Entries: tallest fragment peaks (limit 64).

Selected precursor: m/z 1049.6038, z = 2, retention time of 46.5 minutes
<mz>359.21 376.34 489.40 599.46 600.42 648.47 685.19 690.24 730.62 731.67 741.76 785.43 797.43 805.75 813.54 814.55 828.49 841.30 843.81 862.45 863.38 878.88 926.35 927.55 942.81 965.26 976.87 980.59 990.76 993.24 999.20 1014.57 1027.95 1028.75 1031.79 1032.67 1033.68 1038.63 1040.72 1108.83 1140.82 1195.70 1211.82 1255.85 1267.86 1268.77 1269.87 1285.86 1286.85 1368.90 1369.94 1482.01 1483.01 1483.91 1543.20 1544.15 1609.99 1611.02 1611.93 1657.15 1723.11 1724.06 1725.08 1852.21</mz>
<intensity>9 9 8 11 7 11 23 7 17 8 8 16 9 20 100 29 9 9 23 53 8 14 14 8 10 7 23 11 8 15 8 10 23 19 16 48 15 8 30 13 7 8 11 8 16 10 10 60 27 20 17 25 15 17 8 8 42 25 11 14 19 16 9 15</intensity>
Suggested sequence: ITQVNTRPPTFLLQLQTK
Estimated confidence: high, 99%
Calculated mass: 2097.1946 Da
Precursor mass error: -0.8 ppm
Bonds covered: 14 of 17
From protein: GTP-binding protein, putative (Tb07.29D18.100, Q57TZ4)
Location: 516-533
Peak labels:
mz,ion
376.34,y3 +QTK
489.40,y4 +L
730.62,y6 +LQ
990.76,y8 +FL
1285.86,y11 +PPT
1543.20,y13 +TR
1657.15,y14 +N
878.88,y15++ +V
942.81,y16++ +Q
993.24,y17++ +T
813.54,b7
1108.83,b10 +PPT
1255.85,b11 +F
1368.90,b12 +L
685.19,b12++
1482.01,b13 +L
741.76,b13++
1609.99,b14 +Q
805.75,b14++
1723.11,b15 +L
862.45,b15++
926.35,b16++ +Q
976.87,b17++ +T
359.21,y3-NH3
599.46,y5-H2O
1267.86,y11-H2O
1040.72,p-H2O++
731.67,y6 iso1
814.55,b7 iso1
1268.77,y11-H2O iso1
1286.85,y11 iso1
1369.94,b12 iso1
1483.01,b13 iso1
1544.15,y13 iso1
1611.02,b14 iso1
1724.06,b15 iso1

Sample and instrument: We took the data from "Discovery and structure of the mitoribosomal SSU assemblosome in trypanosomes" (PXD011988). The sample under study is from Trypanosoma brucei brucei TREU927. enzyme=trypsin. What were the spectra measured on? LTQ Orbitrap Elite. Expect fragment mass errors of up to 0.5 m/z.